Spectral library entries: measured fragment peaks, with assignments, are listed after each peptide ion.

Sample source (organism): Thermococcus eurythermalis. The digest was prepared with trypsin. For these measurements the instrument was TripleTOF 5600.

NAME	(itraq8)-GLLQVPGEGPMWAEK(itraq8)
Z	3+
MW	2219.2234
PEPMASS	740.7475
Ion m/z | Abund | Ion
127.086 | 6 | PG-CO internal
130.064 | 3 | 
132.080 | 5 | 
143.098 | 9 | 
145.110 | 8 | 
153.103 | 6 | 
155.082 | 16 | PG internal
159.091 | 19 | W immonium
161.108 | 3 | 
187.070 | 2 | GE internal
201.104 | 7 | PM-CO internal
201.183 | 23 | 
215.121 | 2 | 
219.193 | 14 | 
221.196 | 2 | 
229.101 | 3 | PM internal
244.096 | 3 | GEG internal
256.130 | 2 | 
258.126 | 3 | WA internal
284.123 | 9 | PGE internal
286.123 | 3 | GPM internal
305.208 | 4 | tag ion
323.134 | 3 | 
341.147 | 18 | PGEG internal
344.159 | 5 | 
362.232 | 42 | b(1)
415.178 | 3 | PMW internal
415.202 | 3 | 
438.200 | 4 | PGEGP internal
447.319 | 26 | a(2)
451.317 | 19 | y(1)
474.314 | 3 | 
475.316 | 61 | b(2)
486.212 | 2 | PMWA internal
493.239 | 7 | 
560.409 | 8 | a(3)
562.342 | 5 | y(2)-H2O
569.236 | 5 | PGEGPM internal
580.354 | 16 | y(2)
588.396 | 40 | b(3)
588.418 | 12 | 
605.412 | 6 | 
605.435 | 7 | 
651.392 | 27 | y(3)
651.418 | 9 | 
688.443 | 6 | 
688.468 | 7 | a(4)
715.460 | 3 | 
716.456 | 100 | b(4)
727.321 | 3 | 
755.311 | 2 | 
787.530 | 6 | a(5)
815.526 | 63 | b(5)
816.491 | 4 | 
837.474 | 14 | y(4)
1065.564 | 5 | y(6)
1098.639 | 3 | b(8)
1122.587 | 4 | y(7)
1155.644 | 8 | 
1155.695 | 6 | 
1383.770 | 3 | 
1405.675 | 4 | 
1405.698 | 9 | 
1405.713 | 5 | y(10)
//
Reliability: very high, 99%

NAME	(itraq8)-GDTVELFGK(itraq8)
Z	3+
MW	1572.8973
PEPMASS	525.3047
Ion m/z | Abund | Ion
102.056 | 6 | E immonium
103.056 | 5 | 
130.087 | 3 | 
141.099 | 4 | 
143.103 | 8 | 
145.109 | 7 | 
147.109 | 5 | 
149.116 | 3 | 
153.109 | 2 | 
201.184 | 33 | 
203.183 | 7 | 
205.189 | 8 | 
215.139 | 7 | 
219.193 | 21 | 
221.195 | 4 | 
223.201 | 5 | 
229.120 | 3 | VE internal
233.166 | 6 | 
290.154 | 5 | 
305.213 | 7 | tag ion
330.186 | 3 | 
361.230 | 2 | 
362.231 | 15 | b(1)
379.258 | 5 | 
451.316 | 22 | y(1)
476.259 | 6 | 
477.257 | 64 | b(2)
507.329 | 7 | 
507.351 | 3 | 
508.338 | 88 | y(2)
534.260 | 5 | 
534.286 | 7 | 
534.317 | 3 | 
550.307 | 8 | a(3)
559.292 | 3 | 
560.294 | 32 | b(3)-H2O
577.308 | 6 | 
578.308 | 70 | b(3)
605.350 | 4 | 
633.333 | 4 | 
649.378 | 14 | a(4)
654.404 | 3 | 
655.405 | 41 | y(3)
655.448 | 3 | 
659.336 | 3 | 
659.366 | 8 | b(4)-H2O
676.377 | 5 | 
677.374 | 42 | b(4)
678.386 | 3 | b(4) M+1
768.463 | 2 | 
768.485 | 7 | y(4)
768.515 | 3 | 
778.385 | 4 | 
778.430 | 11 | a(5)
805.399 | 5 | 
805.422 | 4 | 
806.414 | 100 | b(5)
807.396 | 4 | 
807.451 | 3 | 
891.514 | 3 | a(6)
897.536 | 4 | y(5)
919.469 | 6 | 
919.491 | 14 | b(6)
919.520 | 12 | 
//
Reliability: very high, 99%

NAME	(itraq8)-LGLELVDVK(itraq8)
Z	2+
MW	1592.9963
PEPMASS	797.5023
Ion m/z | Abund | Ion
143.102 | 28 | 
145.105 | 20 | 
161.113 | 16 | 
201.184 | 65 | 
203.184 | 28 | 
219.188 | 24 | 
300.121 | 16 | 
305.212 | 16 | tag ion
385.170 | 20 | 
418.277 | 37 | 
418.304 | 50 | b(1)
444.255 | 28 | 
451.292 | 16 | 
451.333 | 34 | y(1)
475.316 | 16 | b(2)
480.272 | 16 | 
495.232 | 18 | 
548.286 | 17 | 
548.323 | 17 | 
549.370 | 13 | 
550.380 | 29 | y(2)
560.409 | 12 | a(3)
588.390 | 32 | b(3)
604.336 | 12 | 
645.356 | 18 | 
655.868 | 29 | 
665.426 | 18 | y(3)
712.374 | 16 | 
717.431 | 45 | b(4)
717.483 | 16 | 
767.460 | 7 | 
776.429 | 16 | 
788.482 | 13 | p-H2O++
814.438 | 16 | 
830.533 | 26 | b(5)
877.541 | 16 | y(5)
903.470 | 13 | 
968.523 | 16 | 
1044.626 | 61 | b(7)
1071.614 | 12 | 
1176.705 | 34 | y(8)
1246.618 | 13 | 
1289.796 | 73 | 
1372.814 | 16 | 
1375.708 | 13 | 
1375.842 | 21 | 
1376.809 | 14 | 
1426.688 | 12 | 
1433.860 | 16 | 
1532.901 | 21 | 
1594.024 | 100 | 
//
Reliability: very high, 99%

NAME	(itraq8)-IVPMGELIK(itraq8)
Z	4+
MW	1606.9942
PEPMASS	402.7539
Ion m/z | Abund | Ion
139.090 | 19 | 
141.099 | 32 | 
143.095 | 32 | 
143.107 | 29 | 
145.106 | 24 | 
147.107 | 24 | 
153.098 | 19 | 
153.102 | 24 | 
153.105 | 24 | 
153.109 | 19 | 
153.112 | 19 | 
189.066 | 17 | 
201.104 | 68 | 
201.178 | 19 | 
201.182 | 27 | 
201.186 | 19 | 
203.180 | 27 | 
205.191 | 19 | 
215.131 | 20 | 
219.192 | 28 | 
229.104 | 54 | 
286.121 | 46 | PMG internal
304.226 | 40 | 
305.205 | 46 | 
318.110 | 13 | MGE internal
387.172 | 27 | 
390.288 | 38 | a(1)
415.151 | 11 | 
415.167 | 38 | PMGE internal
417.297 | 13 | 
418.275 | 24 | 
418.281 | 35 | 
418.286 | 40 | 
418.292 | 46 | 
418.298 | 92 | b(1)
418.304 | 35 | 
418.310 | 32 | 
451.301 | 19 | 
451.315 | 100 | y(1)
489.372 | 13 | a(2)
517.329 | 11 | 
517.342 | 21 | 
517.362 | 86 | b(2)
528.244 | 32 | PMGEL internal
546.385 | 5 | y(2)-H2O
564.403 | 27 | y(2)
600.349 | 5 | 
677.471 | 16 | y(3)
863.495 | 5 | 
931.515 | 21 | b(6)
//
Reliability: very high, 99%